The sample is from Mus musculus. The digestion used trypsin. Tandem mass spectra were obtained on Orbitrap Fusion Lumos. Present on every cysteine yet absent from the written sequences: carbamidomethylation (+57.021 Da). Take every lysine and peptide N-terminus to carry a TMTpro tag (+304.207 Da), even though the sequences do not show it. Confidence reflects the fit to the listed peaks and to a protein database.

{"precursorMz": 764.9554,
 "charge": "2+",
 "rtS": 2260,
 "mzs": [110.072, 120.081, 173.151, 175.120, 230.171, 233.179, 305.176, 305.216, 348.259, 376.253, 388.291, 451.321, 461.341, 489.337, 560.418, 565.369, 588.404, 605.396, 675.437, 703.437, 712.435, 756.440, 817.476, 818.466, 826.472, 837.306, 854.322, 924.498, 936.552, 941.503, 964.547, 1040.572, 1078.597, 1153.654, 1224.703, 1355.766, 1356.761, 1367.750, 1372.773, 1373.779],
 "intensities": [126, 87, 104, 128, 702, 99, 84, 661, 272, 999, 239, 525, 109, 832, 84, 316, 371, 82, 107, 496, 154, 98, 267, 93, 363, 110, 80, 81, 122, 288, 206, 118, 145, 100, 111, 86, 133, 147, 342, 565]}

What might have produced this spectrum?
ALVDNFNK
Estimated confidence: almost certain, 99%

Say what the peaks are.
120.08  imm. F
305.22  cleaved tag
348.26  a1
376.25  b1
451.32  y1
461.34  a2
489.34  b2
560.42  a3
565.37  y2
588.40  b3
675.44  a4
703.44  b4
712.44  y3
756.44  p-NH3^2
817.48  b5
826.47  y4
936.55  a6
941.50  y5
964.55  b6
1040.57  y6
1078.60  b7
1153.65  y7